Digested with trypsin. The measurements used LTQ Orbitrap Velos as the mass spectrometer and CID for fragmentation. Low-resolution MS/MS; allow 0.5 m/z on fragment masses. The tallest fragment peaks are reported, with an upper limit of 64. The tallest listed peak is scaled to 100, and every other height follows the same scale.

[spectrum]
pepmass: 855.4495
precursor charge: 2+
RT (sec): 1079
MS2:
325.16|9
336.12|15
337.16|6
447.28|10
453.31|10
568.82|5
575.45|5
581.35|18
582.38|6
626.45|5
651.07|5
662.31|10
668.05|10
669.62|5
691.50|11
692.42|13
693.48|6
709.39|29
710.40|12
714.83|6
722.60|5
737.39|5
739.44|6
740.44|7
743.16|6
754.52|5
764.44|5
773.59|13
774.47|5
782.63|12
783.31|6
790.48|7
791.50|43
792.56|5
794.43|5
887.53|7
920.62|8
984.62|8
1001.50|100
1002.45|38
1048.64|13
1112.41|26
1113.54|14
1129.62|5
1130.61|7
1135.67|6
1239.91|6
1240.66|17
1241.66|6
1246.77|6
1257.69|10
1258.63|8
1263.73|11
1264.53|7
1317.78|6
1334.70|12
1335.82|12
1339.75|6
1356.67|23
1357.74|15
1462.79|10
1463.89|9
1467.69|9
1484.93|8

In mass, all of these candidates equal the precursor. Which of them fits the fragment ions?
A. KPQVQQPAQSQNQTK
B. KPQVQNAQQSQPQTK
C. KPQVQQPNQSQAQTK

C, which is KPQVQQPNQSQAQTK.

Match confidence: very high
Assignments: 447.28 [y4], 575.45 [y5], 662.31 [y6], 790.48 [y7], 1001.50 [y9], 1129.62 [y10], 1257.69 [y11], 1356.67 [y12], 791.50 [y14^2], 453.31 [b4], 581.35 [b5], 709.39 [b6], 920.62 [b8], 1048.64 [b9], 1135.67 [b10], 1263.73 [b11], 1334.70 [b12], 668.05 [b12^2], 1462.79 [b13], 887.53 [y8-NH3], 1240.66 [y11-NH3], 1339.75 [y12-NH3], 1467.69 [y13-NH3], 336.12 [b3-H2O], 691.50 [b6-H2O], 692.42 [b6-NH3], 1246.77 [b11-NH3], 1317.78 [b12-NH3], 782.63 [b14^2 or y14-H2O^2], 582.38 [b5+i], 693.48 [b6-NH3+i], 710.40 [b6+i], 1002.45 [y9+i], 1241.66 [y11-NH3+i], 1258.63 [y11+i], 1335.82 [b12+i], 1357.74 [y12+i], 1463.89 [b13+i]